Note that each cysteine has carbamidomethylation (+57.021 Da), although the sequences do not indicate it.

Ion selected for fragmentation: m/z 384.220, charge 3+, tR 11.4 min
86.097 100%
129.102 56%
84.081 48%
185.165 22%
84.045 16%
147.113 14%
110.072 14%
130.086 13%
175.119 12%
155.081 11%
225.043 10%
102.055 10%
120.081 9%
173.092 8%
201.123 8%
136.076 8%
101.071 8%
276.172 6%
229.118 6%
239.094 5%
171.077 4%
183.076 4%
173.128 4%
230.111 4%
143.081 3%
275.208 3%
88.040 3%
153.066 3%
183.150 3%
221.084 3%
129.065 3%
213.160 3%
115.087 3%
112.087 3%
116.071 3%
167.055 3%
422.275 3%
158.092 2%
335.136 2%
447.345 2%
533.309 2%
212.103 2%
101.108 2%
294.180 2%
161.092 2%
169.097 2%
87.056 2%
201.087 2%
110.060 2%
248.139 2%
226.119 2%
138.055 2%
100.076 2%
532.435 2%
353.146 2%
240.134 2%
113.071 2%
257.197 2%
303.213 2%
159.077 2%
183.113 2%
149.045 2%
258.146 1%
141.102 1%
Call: LVEASTQFKK 90%
PTMs: none
Chemical formula: C52H87N13O16
Monoisotopic mass: 1149.6394 Da
Matched intensity: 64%
Backbone bonds with an ion: 4 of 9
Source protein: Solute carrier family 12 member 1 (SLC12A1, Q13621)
Location: 895-904
Protein's organism: Homo sapiens
Precursor neutral mass: 1149.638 Da
Stretches of unproven order: L1-V2, E3-Q7
Ion assignments: 147.113 (y1), 275.208 (y2), 422.275 (y3), 213.160 (b2), 129.102 (y1-H2O), 130.086 (y1-NH3), 257.197 (y2-H2O), 533.309 (y4-NH3), 185.165 (a2), 84.045 (immonium E-H2O), 84.081 (immonium K-NH3), 86.097 (immonium L/I), 101.071 (immonium Q), 101.108 (immonium K), 102.055 (immonium E), 120.081 (immonium F)

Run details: The sample under study is from Homo sapiens. Conditions of this sample: material: urinary exosomes. Protease for the digest: trypsin. Fragmentation was done with HCD.